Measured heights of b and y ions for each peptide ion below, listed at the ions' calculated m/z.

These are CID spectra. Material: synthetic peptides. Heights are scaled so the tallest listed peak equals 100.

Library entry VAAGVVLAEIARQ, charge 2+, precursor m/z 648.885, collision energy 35
242.150 1 b3
299.171 2 b4
303.178 11 y2
374.215 7 y3
398.240 8 b5
400.735 1 y7²⁺
450.269 1 y8²⁺
487.299 4 y4
497.308 6 b6
575.851 100 b12²⁺
599.351 2 y12²⁺
610.392 8 b7
616.341 7 y5
681.429 6 b8
687.378 8 y6
800.462 8 y7
810.472 6 b9
899.531 10 y8
923.556 9 b10
994.593 20 b11
998.599 1 y9
1055.621 1 y10
1126.658 1 y11
1150.694 12 b12
1197.695 1 y12

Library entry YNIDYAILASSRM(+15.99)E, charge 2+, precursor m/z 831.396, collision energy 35
278.114 8 b2
295.096 9 y2
391.198 4 b3
405.195 1 y7²⁺
451.197 15 y3
461.737 1 y8²⁺
497.255 1 y9²⁺
506.225 8 b4
538.229 36 y4
625.261 100 y5
636.300 1 y11²⁺
669.288 11 b5
684.351 15 b12²⁺
692.842 4 y12²⁺
696.298 94 y6
740.325 22 b6
757.869 18 b13²⁺
809.382 80 y7
853.409 39 b7
922.466 45 y8
966.493 44 b8
993.503 37 y9
1037.530 58 b9
1124.562 22 b10
1156.567 18 y10
1211.594 4 b11
1271.594 20 y11
1367.695 38 b12
1384.678 9 y12
1498.721 1 y13
1514.731 1 b13

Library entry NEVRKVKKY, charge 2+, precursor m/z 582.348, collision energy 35
182.081 3 y1
244.093 1 b2
250.135 1 b4²⁺
269.173 1 y4²⁺
310.176 4 y2
333.221 1 y5²⁺
343.161 1 b3
363.716 1 b6²⁺
411.271 1 y6²⁺
427.764 7 b7²⁺
438.271 2 y3
460.806 8 y7²⁺
491.811 100 b8²⁺
499.262 1 b4
525.327 1 y8²⁺
537.340 1 y4
627.357 2 b5
665.434 1 y5
726.426 4 b6
821.536 1 y6
854.521 14 b7
920.604 1 y7
982.616 12 b8
1049.647 1 y8

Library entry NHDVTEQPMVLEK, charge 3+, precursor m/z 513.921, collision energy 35
147.113 1 y1
184.072 1 b3²⁺
195.123 1 y3²⁺
252.109 1 b2
276.155 2 y2
284.130 4 b5²⁺
310.178 1 y5²⁺
348.651 14 b6²⁺
358.704 50 y6²⁺
367.136 2 b3
389.239 6 y3
412.680 73 b7²⁺
422.733 11 y7²⁺
461.207 4 b8²⁺
466.204 10 b4
487.255 8 y8²⁺
488.308 5 y4
526.727 2 b9²⁺
537.779 2 y9²⁺
567.252 18 b5
576.261 6 b10²⁺
587.313 1 y10²⁺
619.348 7 y5
632.803 4 b11²⁺
696.295 19 b6
697.324 13 b12²⁺
713.356 2 y12²⁺
716.401 100 y6
824.353 23 b7
844.460 7 y7
921.406 1 b8
973.502 1 y8
1052.447 1 b9
1151.515 1 b10

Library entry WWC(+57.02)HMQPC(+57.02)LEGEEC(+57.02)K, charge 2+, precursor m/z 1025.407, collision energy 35
307.143 2 y2
373.166 2 b2
436.186 2 y3
533.197 5 b3
561.234 1 y9²⁺
565.229 1 y4
622.250 16 y5
625.263 1 y10²⁺
650.265 1 b9²⁺
670.255 5 b4
743.297 3 b11²⁺
751.293 7 y6
759.313 7 y12²⁺
801.296 20 b5
807.818 1 b12²⁺
839.328 31 y13²⁺
864.377 5 y7
872.339 2 b13²⁺
929.355 63 b6
932.368 6 y14²⁺
952.355 4 b14²⁺
1121.460 100 y9
1186.438 3 b8
1249.519 13 y10
1299.522 9 b9
1380.559 19 y11
1428.565 16 b10
1485.586 1 b11
1517.618 14 y12
1614.629 5 b12
1677.649 5 y13
1743.671 7 b13
1863.728 1 y14
1903.702 1 b14

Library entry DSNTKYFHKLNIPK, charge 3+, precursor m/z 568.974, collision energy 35
203.066 3 b2
236.150 1 y4²⁺
244.166 31 y2
317.109 2 b3
355.161 2 b6²⁺
356.739 11 y6²⁺
357.250 11 y3
418.157 8 b4
425.269 22 y7²⁺
428.695 1 b7²⁺
471.293 11 y4
497.225 25 b8²⁺
498.803 11 y8²⁺
546.252 8 b5
561.272 15 b9²⁺
580.335 24 y9²⁺
584.377 43 y5
617.814 11 b10²⁺
644.382 24 y10²⁺
674.836 20 b11²⁺
694.906 48 y11²⁺
709.315 13 b6
712.472 42 y6
731.378 100 b12²⁺
751.928 49 y12²⁺
779.904 29 b13²⁺
795.444 6 y13²⁺
849.531 6 y7
856.384 12 b7
993.442 14 b8
996.599 2 y8
1121.537 1 b9
1159.662 2 y9
1234.621 1 b10
1287.757 1 y10
1348.664 1 b11